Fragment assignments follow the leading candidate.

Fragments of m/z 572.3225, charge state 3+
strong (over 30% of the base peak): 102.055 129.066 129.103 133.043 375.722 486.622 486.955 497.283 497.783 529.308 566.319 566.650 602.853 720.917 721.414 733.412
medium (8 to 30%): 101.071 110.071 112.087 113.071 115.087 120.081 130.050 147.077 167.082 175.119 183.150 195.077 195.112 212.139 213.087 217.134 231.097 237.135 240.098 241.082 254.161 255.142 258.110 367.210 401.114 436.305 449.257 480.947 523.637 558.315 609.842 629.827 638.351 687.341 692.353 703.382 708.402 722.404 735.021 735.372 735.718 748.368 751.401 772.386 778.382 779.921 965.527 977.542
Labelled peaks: 175.119 (y1), 497.283 (y4), 375.722 (y6++), 449.257 (y7++), 497.783 (y8++), 602.853 (y10++), 486.622 (y12+++), 529.308 (y13+++), 258.110 (b2), 965.527 (b8), 609.842 (b10++), 722.404 (b12++), 254.161 (y2-H2O), 255.142 (y2-NH3), 733.412 (y6-NH3), 367.210 (y6-NH3++), 977.542 (y8-NH3), 720.917 (y12-NH3++), 240.098 (b2-H2O), 241.082 (b2-NH3), 102.055 (a1), 566.319 (parent-H2O+++), 566.650 (parent-NH3+++), 101.071 (imm Q), 112.087 (imm R-NH3), 120.081 (imm F), 486.955 (y12+++ isotope), 721.414 (y12-NH3++ isotope)
Candidate peptides: {"EQPRPIPFPRPQPR": "secure"}
Molecular formula: C78H123N25O19; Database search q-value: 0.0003; Measured neutral mass: 1713.946 Da; Order taken from the database: P3-R4, P5-I6, P9-R10, P11-Q12

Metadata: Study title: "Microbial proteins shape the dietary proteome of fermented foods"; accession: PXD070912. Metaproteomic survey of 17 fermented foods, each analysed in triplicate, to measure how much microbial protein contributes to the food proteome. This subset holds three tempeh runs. Sample conditions: material: tempeh; extract: SDS lysate, S-Trap tryptic peptides. Digest: trypsin. Acquired on Orbitrap Exploris 480 with HCD.